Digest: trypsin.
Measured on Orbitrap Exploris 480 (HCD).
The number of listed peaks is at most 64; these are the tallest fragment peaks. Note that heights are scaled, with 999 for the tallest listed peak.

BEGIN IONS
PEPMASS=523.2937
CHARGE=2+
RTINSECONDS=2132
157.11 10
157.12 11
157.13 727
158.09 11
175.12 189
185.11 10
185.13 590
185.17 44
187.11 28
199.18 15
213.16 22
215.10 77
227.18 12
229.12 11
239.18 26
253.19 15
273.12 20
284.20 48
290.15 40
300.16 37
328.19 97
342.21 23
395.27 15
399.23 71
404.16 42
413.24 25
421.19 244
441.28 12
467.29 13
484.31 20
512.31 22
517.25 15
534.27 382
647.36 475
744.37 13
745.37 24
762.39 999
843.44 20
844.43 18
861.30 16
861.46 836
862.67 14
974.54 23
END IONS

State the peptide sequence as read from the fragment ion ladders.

The 2+ precursor ion, m/z 523.2937, has neutral mass 1044.573 Da.

y ions in order from the C-terminus, measured from water plus a proton (19.018):
y1 175.12: +156.10 = R
y2 290.15: +115.03 = D
y3 421.19: +131.04 = M
y4 534.27: +113.08 = L/I
y5 647.36: +113.09 = L/I
y6 762.39: +115.03 = D
y7 861.46: +99.07 = V
y8 974.54: +113.08 = L/I
Mass difference, last y ion to MH+: 71.04 = A

Reading the b ions from the N-terminus, with a proton (1.007) as the start:
b2 185.13: +184.12 = a gap that may be A + L/I (this step gives no order)
b3 284.20: +99.07 = V
b4 399.23: +115.03 = D
b5 512.31: +113.08 = L/I

The peptide matched here is ALVDLIMDR; its mass is calculated as 1044.564 Da. These steps cannot tell L from I.

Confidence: 0.99
Marked peaks:
157.11 y1-H2O
157.13 a2
158.09 y1-NH3
175.12 y1
185.13 b2
185.17 int. LV-CO
187.11 int. VD-CO
199.18 int. LI-CO
213.16 int. LV
215.10 int. VD
227.18 int. LI
229.12 int. DL
273.12 y2-NH3
284.20 b3
290.15 y2
328.19 int. LVD
342.21 int. DLI
399.23 b4
404.16 y3-NH3
421.19 y3
441.28 int. LVDL
484.31 a5
512.31 b5
517.25 y4-NH3
534.27 y4
647.36 y5
744.37 y6-H2O
762.39 y6
843.44 y7-H2O
844.43 y7-NH3
861.46 y7
974.54 y8